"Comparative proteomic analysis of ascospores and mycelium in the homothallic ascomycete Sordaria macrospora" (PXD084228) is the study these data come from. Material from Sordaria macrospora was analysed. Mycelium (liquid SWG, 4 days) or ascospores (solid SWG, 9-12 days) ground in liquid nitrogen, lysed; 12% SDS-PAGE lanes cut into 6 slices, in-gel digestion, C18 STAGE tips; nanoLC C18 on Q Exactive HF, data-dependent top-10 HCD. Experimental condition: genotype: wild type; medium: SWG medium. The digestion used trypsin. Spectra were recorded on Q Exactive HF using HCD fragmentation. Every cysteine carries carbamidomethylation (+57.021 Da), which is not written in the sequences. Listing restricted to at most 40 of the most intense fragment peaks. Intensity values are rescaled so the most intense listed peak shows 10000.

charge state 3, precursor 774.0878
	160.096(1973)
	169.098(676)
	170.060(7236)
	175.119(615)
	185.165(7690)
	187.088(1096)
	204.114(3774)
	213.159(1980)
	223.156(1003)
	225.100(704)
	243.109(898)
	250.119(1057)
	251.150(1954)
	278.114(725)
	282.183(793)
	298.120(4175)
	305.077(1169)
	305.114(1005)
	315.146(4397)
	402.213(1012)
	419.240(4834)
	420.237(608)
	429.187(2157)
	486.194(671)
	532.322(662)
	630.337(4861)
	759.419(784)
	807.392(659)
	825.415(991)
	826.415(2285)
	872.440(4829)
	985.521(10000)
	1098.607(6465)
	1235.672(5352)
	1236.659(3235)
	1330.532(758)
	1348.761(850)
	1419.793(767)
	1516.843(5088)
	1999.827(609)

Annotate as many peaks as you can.
175.12 -> y1+ +R | 419.24 -> y3+ +PF | 630.34 -> y5+ +PN | 872.44 -> y7+ +NQ | 985.52 -> y8+ +L | 1098.61 -> y9+ +I | 1235.67 -> y10+ +H | 1348.76 -> y11+ +L | 1419.79 -> y12+ +A | 1516.84 -> y13+ +P | 213.16 -> b2+ +LV | 402.21 -> y3-NH3+ | 185.17 -> a2+ | 169.10 -> internal PA | 223.16 -> internal LH-CO | 243.11 -> internal QN | 250.12 -> internal NY-CO | 251.15 -> internal LH | 278.11 -> internal NY | 282.18 -> internal PAL | 315.15 -> internal WQ | 429.19 -> internal WQN | 532.32 -> internal PALHI

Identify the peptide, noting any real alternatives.
LVWQNYPALHILNQPNPFR (99%)

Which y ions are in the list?
y1, y3, y5, y7, y8, y9, y10, y11, y12 and y13.

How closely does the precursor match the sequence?
The theoretical value, m/z 774.0832, yields a relative error of +6.0 ppm.